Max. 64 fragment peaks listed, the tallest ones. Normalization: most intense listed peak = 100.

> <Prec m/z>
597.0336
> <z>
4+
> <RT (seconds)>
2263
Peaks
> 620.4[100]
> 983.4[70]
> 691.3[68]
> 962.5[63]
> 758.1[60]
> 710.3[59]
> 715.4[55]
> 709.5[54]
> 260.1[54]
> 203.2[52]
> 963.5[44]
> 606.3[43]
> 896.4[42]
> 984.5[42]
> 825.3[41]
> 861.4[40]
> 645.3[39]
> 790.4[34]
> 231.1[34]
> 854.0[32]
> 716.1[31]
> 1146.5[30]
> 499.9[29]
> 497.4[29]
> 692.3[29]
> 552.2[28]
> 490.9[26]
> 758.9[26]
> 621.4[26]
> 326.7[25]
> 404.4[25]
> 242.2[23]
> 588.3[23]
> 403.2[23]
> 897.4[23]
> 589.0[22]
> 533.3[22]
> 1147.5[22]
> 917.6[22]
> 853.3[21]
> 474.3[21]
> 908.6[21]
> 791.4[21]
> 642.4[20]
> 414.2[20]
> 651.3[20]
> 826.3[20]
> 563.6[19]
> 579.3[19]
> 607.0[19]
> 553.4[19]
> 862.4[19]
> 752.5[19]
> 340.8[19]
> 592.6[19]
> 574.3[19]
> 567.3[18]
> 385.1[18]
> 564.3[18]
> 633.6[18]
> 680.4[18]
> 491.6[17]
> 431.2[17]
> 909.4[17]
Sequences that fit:
* LKEN[+0.9840]GHFQFHYSADGTYELK (98%)
Backbone bonds with an ion: 12 of 19
From protein: Titin (TTN, Q8WZ42)
Position in protein: 33685-33704
Fragment ions: 260.1 (y(2)) | 552.2 (y(4)) | 710.3 (y(6)) | 825.3 (y(7)) | 896.4 (y(8)) | 983.4 (y(9)) | 1146.5 (y(10)) | 642.4 (y(11) 2+) | 716.1 (y(12) 2+) | 853.3 (y(14) 2+) | 715.4 (y(18) 3+) | 758.1 (y(19) 3+) | 680.4 (b(6)) | 340.8 (b(6) 2+) | 620.4 (b(10) 2+) | 917.6 (b(16) 2+) | 908.6 (b(16)-H2O 2+) | 242.2 (b(2) or y(2)-H2O) | 414.2 (b(7) 2+ or b(10) 3+) | 592.6 (p-H2O 4+) | 826.3 (y(7) M+1) | 897.4 (y(8) M+1) | 984.5 (y(9) M+1) | 1147.5 (y(10) M+1)

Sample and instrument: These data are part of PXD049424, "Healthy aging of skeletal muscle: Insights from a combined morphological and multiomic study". The specimen is from Homo sapiens. The sample: material: skeletal muscle biopsy; clinical group: healthy (no neuromuscular disorder); extract: whole tissue protein lysate, tryptic digest. Cleavage enzyme: trypsin. Fragmentation was carried out by HCD, with Orbitrap Fusion Lumos as the instrument. Fragment masses are of low resolution, good to about 0.5 m/z.